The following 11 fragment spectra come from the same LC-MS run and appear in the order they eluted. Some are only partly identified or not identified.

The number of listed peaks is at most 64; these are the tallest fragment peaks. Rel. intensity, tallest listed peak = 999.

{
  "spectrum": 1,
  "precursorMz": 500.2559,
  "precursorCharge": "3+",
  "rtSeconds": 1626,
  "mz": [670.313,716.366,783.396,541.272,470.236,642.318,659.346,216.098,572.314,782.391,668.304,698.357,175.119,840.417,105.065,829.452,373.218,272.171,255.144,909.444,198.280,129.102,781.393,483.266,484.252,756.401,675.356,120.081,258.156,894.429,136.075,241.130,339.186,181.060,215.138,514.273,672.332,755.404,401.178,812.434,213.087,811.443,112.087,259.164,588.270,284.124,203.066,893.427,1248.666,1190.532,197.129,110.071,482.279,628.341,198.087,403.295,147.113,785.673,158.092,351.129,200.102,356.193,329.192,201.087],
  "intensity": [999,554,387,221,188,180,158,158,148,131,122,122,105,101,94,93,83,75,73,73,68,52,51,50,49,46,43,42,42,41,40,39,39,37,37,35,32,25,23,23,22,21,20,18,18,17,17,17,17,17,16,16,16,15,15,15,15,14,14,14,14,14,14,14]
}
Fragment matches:
- immonium R-NH3, 112.087
- y1-NH3+, 158.092
- y1+, 175.119
- GSA-H2O internal, 198.087
- AQ internal, 200.102
- AE internal, 201.087
- PD internal, 213.087
- GSA internal, 216.098
- b2-NH3+, 241.130
- y2-NH3+, 255.144
- b2+, 258.156
- y2+, 272.171
- PDA internal, 284.124
- y3-NH3+, 356.193
- y3+, 373.218
- b4+, 470.236
- y4-H2O+, 483.266
- y4-NH3+, 484.252
- b5+, 541.272
- y5+, 572.314
- y6-NH3+, 642.318
- y6+, 659.346
- b6+, 670.313
- y7-H2O+, 698.357
- y7+, 716.366
- a7+, 755.404
- b7+, 783.396
- y8-H2O+, 811.443
- y8+, 829.452
- b8+, 840.417
- b9-H2O+, 909.444
Proposed peptide: TRPDAELGSAQTPR (prob. 0.99)

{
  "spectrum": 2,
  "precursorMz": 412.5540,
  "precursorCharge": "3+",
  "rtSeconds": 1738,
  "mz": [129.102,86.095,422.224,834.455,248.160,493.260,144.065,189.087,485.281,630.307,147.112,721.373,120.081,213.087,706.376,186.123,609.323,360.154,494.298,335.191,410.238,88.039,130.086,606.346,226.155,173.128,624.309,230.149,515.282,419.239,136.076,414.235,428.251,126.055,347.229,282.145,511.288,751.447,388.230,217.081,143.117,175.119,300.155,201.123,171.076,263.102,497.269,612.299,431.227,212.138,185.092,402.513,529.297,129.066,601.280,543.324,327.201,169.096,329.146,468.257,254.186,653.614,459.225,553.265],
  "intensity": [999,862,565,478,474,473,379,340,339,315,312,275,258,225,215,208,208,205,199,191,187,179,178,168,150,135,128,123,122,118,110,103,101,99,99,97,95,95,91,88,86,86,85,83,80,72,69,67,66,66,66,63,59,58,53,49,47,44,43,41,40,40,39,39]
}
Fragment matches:
- immonium L/I, 86.095
- a1+, 88.039
- y1-H2O+, 129.102
- y1-NH3+, 130.086
- y1+, 147.112
- GK internal, 186.123
- a2+, 189.087
- b2+, 217.081
- y2-H2O+, 230.149
- y2+, 248.160
- DLA internal, 300.155
- y3+, 335.191
- GKLD internal, 414.235
- y4+, 422.224
- y5+, 493.260
- b5-H2O+, 497.269
- b5+, 515.282
- y6+, 606.346
- b6-H2O+, 612.299
- b6+, 630.307
- y7+, 721.373
- y8+, 834.455
Proposed peptide: DTGKLDLASSTK (prob. 0.99)
Likely also present: KPTTTPDFVTK [z=3] - b2+ 226.155, b3+ 327.201, y3+ 347.229, b4+ 428.251, y4+ 494.298, b5+ 529.297, y5+ 609.323, y6+ 706.376

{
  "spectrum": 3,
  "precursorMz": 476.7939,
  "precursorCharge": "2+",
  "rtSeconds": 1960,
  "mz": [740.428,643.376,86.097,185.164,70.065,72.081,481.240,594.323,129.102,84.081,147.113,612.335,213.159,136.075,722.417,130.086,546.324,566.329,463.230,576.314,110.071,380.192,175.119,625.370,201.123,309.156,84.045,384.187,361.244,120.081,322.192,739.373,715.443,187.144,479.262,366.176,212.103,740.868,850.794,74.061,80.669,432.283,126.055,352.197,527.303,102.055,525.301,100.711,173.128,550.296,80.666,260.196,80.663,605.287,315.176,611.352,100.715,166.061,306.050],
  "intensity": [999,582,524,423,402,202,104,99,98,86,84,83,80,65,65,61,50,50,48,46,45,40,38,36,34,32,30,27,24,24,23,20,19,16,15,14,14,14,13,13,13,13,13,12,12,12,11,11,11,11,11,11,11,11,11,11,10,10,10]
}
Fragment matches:
- immonium P, 70.065
- immonium V, 72.081
- immonium T, 74.061
- immonium K-NH3, 84.081
- immonium L/I, 86.097
- y1-H2O+, 129.102
- y1-NH3+, 130.086
- y1+, 147.113
- a2+, 185.164
- PN internal, 212.103
- b2+, 213.159
- y2+, 260.196
- PPN internal, 309.156
- y6++, 322.192
- y3+, 361.244
- PPNA internal, 380.192
- PNAT internal, 384.187
- y4+, 432.283
- PPNAT internal, 481.240
- y5+, 546.324
- PPNATL internal, 594.323
- y6-H2O+, 625.370
- y6+, 643.376
- y7-H2O+, 722.417
- y7+, 740.428
Proposed peptide: VIPPNATLK (prob. 0.99)

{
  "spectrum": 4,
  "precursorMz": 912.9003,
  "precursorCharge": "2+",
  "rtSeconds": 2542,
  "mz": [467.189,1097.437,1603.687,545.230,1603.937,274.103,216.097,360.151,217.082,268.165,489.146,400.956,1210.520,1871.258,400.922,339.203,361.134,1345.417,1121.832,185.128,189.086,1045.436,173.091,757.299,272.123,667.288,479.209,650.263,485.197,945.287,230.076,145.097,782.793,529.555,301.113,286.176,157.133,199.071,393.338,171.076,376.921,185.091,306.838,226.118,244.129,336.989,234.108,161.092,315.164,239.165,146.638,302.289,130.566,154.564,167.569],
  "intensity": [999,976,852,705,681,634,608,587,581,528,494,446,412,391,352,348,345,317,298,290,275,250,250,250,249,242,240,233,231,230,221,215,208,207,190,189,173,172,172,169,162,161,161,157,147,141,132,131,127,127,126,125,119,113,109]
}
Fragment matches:
- a2+, 157.133
- b2+, 185.128
- y2-H2O+, 216.097
- y2-NH3+, 217.082
- ATA-H2O internal, 226.118
- y2+, 234.108
- ATA internal, 244.129
- b3-H2O+, 268.165
- AAE internal, 272.123
- y3-NH3+, 274.103
- b3+, 286.176
- ATAA internal, 315.164
- b4-H2O+, 339.203
- y4-H2O+, 360.151
- y4-NH3+, 361.134
- y5+, 479.209
- EDDE internal, 489.146
- y7-NH3+, 650.263
- y7+, 667.288
- b10+, 1045.436
Proposed peptide: LATAAEDDEEISTTSGNT (prob. 0.90)

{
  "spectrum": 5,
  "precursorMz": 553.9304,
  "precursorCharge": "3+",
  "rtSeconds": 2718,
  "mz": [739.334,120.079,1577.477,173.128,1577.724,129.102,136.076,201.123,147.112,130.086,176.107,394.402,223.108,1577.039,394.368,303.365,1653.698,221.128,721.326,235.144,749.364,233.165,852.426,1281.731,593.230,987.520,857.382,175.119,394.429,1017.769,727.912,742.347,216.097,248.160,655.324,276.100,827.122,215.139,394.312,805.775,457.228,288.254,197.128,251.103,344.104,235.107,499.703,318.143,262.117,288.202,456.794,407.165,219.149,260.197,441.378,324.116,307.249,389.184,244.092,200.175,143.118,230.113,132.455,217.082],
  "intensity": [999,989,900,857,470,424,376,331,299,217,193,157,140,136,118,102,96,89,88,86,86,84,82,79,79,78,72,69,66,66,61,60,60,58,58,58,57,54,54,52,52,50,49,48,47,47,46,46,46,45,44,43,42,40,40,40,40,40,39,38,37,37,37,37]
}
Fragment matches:
- immonium F, 120.079
- y1-H2O+, 129.102
- y1-NH3+, 130.086
- y1+, 147.112
- a2+, 173.128
- b2+, 201.123
- FN internal, 262.117
- PGHD internal, 407.165
- PGHDAD internal, 593.230
- b6+, 721.326
- y7+, 739.334
- y8+, 852.426
Proposed peptide: SLVFNC[Carbamidomethyl]SLPGHDADK (prob. 0.90)

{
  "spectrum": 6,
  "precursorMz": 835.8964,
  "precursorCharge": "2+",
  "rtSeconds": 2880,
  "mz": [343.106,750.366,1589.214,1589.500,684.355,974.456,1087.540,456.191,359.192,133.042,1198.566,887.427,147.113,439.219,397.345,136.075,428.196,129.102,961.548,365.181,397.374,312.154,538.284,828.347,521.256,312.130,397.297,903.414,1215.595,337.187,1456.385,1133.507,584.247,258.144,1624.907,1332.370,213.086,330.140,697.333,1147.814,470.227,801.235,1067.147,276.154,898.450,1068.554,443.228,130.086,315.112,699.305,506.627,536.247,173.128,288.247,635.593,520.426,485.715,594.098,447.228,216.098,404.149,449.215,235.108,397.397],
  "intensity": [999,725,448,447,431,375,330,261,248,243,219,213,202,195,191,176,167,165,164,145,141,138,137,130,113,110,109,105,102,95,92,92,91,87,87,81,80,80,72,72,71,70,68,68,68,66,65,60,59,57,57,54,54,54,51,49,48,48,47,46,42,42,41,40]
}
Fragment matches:
- y1-H2O+, 129.102
- y1-NH3+, 130.086
- immonium C(cam), 133.042
- immonium Y, 136.075
- y1+, 147.113
- PD internal, 213.086
- y2-H2O+, 258.144
- y2+, 276.154
- PDV internal, 312.154
- a3+, 315.112
- b3+, 343.106
- a4+, 428.196
- y3+, 439.219
- HPDV internal, 449.215
- b4+, 456.191
- y4-NH3+, 521.256
- y4+, 538.284
- b5+, 584.247
- b6+, 697.333
- y6+, 750.366
- y7+, 887.427
- b8-H2O+, 903.414
- y8+, 974.456
- y9+, 1087.540
- b10+, 1133.507
- y10-NH3+, 1198.566
- y10+, 1215.595
Proposed peptide: [Gln->pyro-Glu]-QAC[Carbamidomethyl]IQISHPDVYEK (prob. 0.99)

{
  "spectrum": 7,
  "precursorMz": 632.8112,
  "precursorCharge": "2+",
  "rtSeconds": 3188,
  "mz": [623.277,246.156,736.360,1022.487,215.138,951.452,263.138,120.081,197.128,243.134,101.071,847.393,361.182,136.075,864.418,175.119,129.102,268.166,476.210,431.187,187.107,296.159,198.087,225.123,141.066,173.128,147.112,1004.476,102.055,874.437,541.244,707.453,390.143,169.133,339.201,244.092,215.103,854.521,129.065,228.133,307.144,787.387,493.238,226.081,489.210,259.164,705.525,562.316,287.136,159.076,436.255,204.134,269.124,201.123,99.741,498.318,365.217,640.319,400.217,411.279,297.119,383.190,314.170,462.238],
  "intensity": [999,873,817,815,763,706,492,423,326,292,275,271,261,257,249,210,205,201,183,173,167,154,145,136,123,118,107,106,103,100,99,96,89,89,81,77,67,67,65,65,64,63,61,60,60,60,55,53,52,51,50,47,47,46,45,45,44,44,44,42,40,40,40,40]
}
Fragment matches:
- immonium Q, 101.071
- a1+, 102.055
- immonium F, 120.081
- AS-H2O internal, 141.066
- AS internal, 159.076
- y1+, 175.119
- a2+, 215.138
- b2-H2O+, 225.123
- b2+, 243.134
- y2+, 246.156
- ASQ-H2O internal, 269.124
- ASQ internal, 287.136
- b3-H2O+, 296.159
- b3+, 314.170
- y3+, 361.182
- b4-H2O+, 383.190
- LASQ internal, 400.217
- y4+, 476.210
- y5+, 623.277
- y6+, 736.360
- y7-NH3+, 847.393
- y7+, 864.418
- y8+, 951.452
- y9-H2O+, 1004.476
- y9+, 1022.487
Proposed peptide: ELASQIFDDAR (prob. 0.99)

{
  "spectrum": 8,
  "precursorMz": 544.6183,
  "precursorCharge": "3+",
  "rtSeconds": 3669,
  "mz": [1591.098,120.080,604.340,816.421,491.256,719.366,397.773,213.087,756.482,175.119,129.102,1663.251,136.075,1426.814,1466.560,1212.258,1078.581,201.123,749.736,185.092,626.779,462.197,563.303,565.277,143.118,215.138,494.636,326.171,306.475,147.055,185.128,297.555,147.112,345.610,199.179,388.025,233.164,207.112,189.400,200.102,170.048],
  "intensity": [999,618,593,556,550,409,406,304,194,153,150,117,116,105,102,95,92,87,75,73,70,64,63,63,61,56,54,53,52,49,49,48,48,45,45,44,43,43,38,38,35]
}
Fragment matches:
- immonium F, 120.080
- y1+, 175.119
- PD-CO internal, 185.092
- IA internal, 185.128
- PD internal, 213.087
- IPD internal, 326.171
- b4+, 462.197
- y5+, 491.256
- y6+, 604.340
- y7+, 719.366
- b8+, 816.421
Proposed peptide: FANEIAGIPDLGTTGR (prob. 0.90)

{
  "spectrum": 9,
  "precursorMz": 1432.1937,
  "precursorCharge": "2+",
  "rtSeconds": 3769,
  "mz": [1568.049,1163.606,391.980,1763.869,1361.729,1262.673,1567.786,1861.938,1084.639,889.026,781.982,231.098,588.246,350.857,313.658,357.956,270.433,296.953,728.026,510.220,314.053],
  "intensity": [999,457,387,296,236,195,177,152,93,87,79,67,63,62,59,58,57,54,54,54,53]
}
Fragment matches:
- b5+, 588.246
- y10+, 1163.606
- y11+, 1262.673
- y12+, 1361.729
- y16+, 1763.869
Proposed peptide: EVTEEAGDAVVGESEVVYVNTSQINPK (prob. 0.60)

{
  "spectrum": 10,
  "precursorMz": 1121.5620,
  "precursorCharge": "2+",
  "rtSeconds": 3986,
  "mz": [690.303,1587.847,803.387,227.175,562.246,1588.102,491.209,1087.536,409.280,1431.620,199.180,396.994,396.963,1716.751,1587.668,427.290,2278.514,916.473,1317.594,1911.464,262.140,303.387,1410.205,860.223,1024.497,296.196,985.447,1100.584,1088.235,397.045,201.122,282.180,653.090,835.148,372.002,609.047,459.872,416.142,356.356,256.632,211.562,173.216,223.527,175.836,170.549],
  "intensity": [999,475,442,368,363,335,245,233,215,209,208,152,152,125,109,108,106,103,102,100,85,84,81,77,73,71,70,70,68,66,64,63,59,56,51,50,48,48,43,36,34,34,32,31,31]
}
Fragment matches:
- a2+, 199.180
- VT internal, 201.122
- b2+, 227.175
- y2+, 262.140
- b4-H2O+, 409.280
- ANDD internal, 416.142
- b4+, 427.290
- y4+, 491.209
- y5+, 562.246
- y7+, 690.303
- y8+, 803.387
- y9+, 916.473
- y11+, 1087.536
- y13+, 1317.594
- y14+, 1431.620
- y17+, 1716.751
Proposed peptide: ILVTVDGLNDDGNLIGAANDDK (prob. 0.99)

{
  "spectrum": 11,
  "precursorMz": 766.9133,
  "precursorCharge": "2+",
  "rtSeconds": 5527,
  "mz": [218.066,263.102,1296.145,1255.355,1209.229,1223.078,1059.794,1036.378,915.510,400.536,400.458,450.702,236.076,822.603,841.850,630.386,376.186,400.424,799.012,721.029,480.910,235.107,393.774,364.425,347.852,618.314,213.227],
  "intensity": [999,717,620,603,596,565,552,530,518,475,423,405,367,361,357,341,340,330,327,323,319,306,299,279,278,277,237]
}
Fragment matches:
- a2+, 235.107
- b2+, 263.102
- b3+, 376.186
- b5+, 618.314
- y5+, 630.386
- y8+, 915.510
Proposed peptide: DFLELIGDIQELK (prob. 0.90)

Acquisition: The sample was obtained from Schistosoma mansoni. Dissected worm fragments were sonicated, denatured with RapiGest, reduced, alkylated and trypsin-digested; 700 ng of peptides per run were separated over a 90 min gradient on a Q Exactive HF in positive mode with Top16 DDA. Conditions of this sample: material: esophageal fragment of adult worm; time: adult, 45 days after mouse infection. Proteins were cut into peptides with trypsin. Run on Q Exactive HF.